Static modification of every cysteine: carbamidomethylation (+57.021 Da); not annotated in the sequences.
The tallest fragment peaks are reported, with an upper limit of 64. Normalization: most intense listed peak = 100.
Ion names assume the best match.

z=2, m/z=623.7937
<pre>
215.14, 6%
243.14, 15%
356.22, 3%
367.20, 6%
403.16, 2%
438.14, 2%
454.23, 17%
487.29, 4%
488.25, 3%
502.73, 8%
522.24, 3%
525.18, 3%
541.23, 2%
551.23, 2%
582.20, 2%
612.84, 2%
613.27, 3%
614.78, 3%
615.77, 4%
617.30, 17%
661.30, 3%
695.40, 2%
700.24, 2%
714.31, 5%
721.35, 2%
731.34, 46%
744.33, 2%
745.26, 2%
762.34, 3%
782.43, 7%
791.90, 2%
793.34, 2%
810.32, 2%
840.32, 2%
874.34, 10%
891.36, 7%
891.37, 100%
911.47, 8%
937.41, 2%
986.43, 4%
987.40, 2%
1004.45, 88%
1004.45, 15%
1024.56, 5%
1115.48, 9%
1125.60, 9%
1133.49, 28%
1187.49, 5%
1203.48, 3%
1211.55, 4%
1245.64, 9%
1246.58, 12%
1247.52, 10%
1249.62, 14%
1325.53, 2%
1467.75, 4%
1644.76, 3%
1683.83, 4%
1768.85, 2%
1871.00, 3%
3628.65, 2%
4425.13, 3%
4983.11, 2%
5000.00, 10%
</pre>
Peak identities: y7 = 891.37; y8 = 1004.45; y6 = 731.34; y9 = 1133.49; y4 = 454.23; y5 = 617.30; b2 = 243.14; p = 1246.58; y7-NH3 = 874.34; y9-H2O = 1115.48; y8++ = 502.73; y3 = 367.20; a2 = 215.14; y6-NH3 = 714.31; y8-H2O = 986.43; b3 = 356.22; internal-CNYS = 525.18; b5-NH3 = 613.27; p-H2O++ = 614.78; internal-CNY = 438.14; internal-ICNY = 551.23; b8 = 937.41; internal-EIC = 403.16
Sequences that fit:
  LEICNYSGYK, 0.99
Modifications: only the fixed ones
Matched intensity: 69%
Bond coverage: 8 of 9
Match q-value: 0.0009
Measured neutral mass: 1245.573 Da
Order taken from the database: Y9-K10
Probable co-eluting peptide: DATDDQVTIESAHAIQR, 3+, precursor 623.97. Ions: y6 = 695.40; y7 = 782.43; y8 = 911.47; y9 = 1024.56; y10 = 1125.60; y13 = 1467.75; y15 = 1683.83

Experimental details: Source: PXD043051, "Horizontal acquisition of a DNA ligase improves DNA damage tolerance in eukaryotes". The sample was obtained from Adineta vaga. Experimental condition: material: whole animal soluble protein extract. Cleavage enzyme: trypsin. MS instrument: timsTOF Pro.